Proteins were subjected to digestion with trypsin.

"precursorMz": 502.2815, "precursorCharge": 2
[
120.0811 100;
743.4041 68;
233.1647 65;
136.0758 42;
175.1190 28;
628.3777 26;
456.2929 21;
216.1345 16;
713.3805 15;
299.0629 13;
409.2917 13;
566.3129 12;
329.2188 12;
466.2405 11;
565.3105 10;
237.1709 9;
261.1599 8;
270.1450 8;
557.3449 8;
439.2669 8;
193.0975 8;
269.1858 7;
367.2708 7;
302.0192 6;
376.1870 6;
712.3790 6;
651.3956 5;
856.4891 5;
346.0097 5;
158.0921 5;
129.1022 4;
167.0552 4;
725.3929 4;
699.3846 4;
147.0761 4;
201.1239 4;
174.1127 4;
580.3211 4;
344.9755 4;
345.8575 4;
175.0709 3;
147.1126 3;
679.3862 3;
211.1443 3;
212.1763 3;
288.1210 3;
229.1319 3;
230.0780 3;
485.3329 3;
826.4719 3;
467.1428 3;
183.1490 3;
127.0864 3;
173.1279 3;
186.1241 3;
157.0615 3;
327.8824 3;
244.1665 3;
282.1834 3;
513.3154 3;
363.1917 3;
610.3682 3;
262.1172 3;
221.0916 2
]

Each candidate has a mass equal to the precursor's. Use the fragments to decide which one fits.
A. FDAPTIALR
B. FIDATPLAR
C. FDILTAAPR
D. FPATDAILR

B

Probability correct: 99%
Fragment assignments: 120.0811 -> imm(F) | 158.0921 -> y1-NH3 | 175.1190 -> y1 | 183.1490 -> internal PL-CO | 211.1443 -> internal PL | 229.1319 -> y2-NH3 | 233.1647 -> a2 | 261.1599 -> b2 | 270.1450 -> internal ATP | 282.1834 -> internal PLA | 288.1210 -> internal DAT | 376.1870 -> b3 | 439.2669 -> y4-NH3 | 456.2929 -> y4 | 557.3449 -> y5 | 610.3682 -> y6-H2O | 628.3777 -> y6 | 725.3929 -> y7-H2O | 743.4041 -> y7 | 856.4891 -> y8